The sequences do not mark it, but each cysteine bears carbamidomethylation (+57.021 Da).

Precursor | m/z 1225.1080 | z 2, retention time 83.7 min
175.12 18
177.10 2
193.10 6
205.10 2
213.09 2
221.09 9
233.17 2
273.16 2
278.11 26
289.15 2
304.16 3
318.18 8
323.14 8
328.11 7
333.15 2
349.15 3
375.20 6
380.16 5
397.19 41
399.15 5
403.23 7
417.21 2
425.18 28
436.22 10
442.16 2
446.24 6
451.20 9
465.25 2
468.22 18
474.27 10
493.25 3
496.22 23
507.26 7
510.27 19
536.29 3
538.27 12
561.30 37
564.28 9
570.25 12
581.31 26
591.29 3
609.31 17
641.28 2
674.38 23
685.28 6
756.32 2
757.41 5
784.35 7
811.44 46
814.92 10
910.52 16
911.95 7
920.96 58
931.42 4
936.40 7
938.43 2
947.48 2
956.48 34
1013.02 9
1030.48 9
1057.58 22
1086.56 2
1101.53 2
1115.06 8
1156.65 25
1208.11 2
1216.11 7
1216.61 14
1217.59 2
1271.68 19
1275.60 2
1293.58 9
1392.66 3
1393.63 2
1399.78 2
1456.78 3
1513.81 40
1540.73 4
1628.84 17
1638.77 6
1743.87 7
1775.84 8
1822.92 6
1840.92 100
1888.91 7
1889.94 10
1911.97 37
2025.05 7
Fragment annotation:
- 175.12: y1 +R
- 304.16: y2 +E
- 403.23: y3 +V
- 474.27: y4 +A
- 561.30: y5 +S
- 674.38: y6 +I
- 811.44: y7 +H
- 910.52: y8 +V
- 1057.58: y9 +F
- 1156.65: y10 +V
- 1271.68: y11 +D
- 1399.78: y12 +K
- 1456.78: y13 +G
- 1513.81: y14 +G
- 757.41: y14²⁺
- 1628.84: y15 +D
- 814.92: y15²⁺
- 1743.87: y16 +D
- 1840.92: y17 +P
- 920.96: y17²⁺
- 1911.97: y18 +A
- 956.48: y18²⁺
- 2025.05: y19 +I
- 1013.02: y19²⁺
- 1086.56: y20²⁺ +F
- 1115.06: y21²⁺ +G
- 221.09: b2 +GY
- 278.11: b3 +G
- 425.18: b4 +F
- 538.27: b5 +I
- 609.31: b6 +A
- 936.40: b9 +PDD
- 1293.58: b13
- 1392.66: b14 +V
- 1638.77: b16 +FV
- 1775.84: b17 +H
- 1888.91: b18 +I
- 1822.92: y17-H2O
- 911.95: y17-H2O²⁺
- 947.48: y18-H2O²⁺
- 591.29: b6-H2O
- 193.10: a2
- 397.19: a4
- 510.27: a5
- 581.31: a6
- 1216.11: precursor-H2O²⁺
- 1216.61: precursor-NH3²⁺
- 177.10: int GF-CO
- 205.10: int GF
- 213.09: int PD
- 318.18: int GFI
- 328.11: int PDD
- 399.15: int APDD
- 442.16: int PDDGG
- 570.25: int PDDGGK
Top hit: GYGFIAPDDGGKDVFVHISAVER (99%)
Molecular formula: C111H165N29O34; Error: -2.4 ppm; Share of listed intensity explained: 83%; Cleavages seen: 21 of 22; Taxon: Paracoccus denitrificans

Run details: organism=Paracoccus denitrificans PD1222. Experimental condition: strain: PD1222; material: cells; time: mid-exponential phase; extract: SDS lysate, tryptic peptides (SP3). Enzyme used for proteolysis: trypsin. These spectra were measured on Q Exactive.